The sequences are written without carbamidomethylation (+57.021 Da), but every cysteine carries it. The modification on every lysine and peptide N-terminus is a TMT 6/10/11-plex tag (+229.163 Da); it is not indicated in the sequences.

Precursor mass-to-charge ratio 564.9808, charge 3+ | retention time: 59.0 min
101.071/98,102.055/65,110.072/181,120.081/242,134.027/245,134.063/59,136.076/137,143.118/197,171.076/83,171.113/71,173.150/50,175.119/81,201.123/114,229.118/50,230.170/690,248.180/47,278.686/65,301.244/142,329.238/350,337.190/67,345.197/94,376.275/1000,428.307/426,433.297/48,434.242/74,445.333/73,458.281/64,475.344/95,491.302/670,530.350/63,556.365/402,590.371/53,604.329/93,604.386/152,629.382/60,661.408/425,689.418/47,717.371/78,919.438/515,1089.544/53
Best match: not identified

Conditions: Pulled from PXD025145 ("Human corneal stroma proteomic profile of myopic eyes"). The sample under study is from Homo sapiens. Cross-sectional case-control study comparing the corneal stroma proteome of eyes with low versus high myopia, using lenticules removed during small incision lenticule extraction surgery. Nine eyes per group were pooled into three mixtures per group, labelled with TMT and analysed together in one multiplex split into fractions; key proteins were validated by PRM. Recorded for this sample: run type: fraction series; material: corneal stroma tissue (surgical lenticule); clinical group: myopia; tmt channels: low myopia (3 pools) and high myopia (3 pools); fraction: fraction 5. The enzyme used for digestion was trypsin. Precursors were fragmented using HCD; instrument: Q Exactive.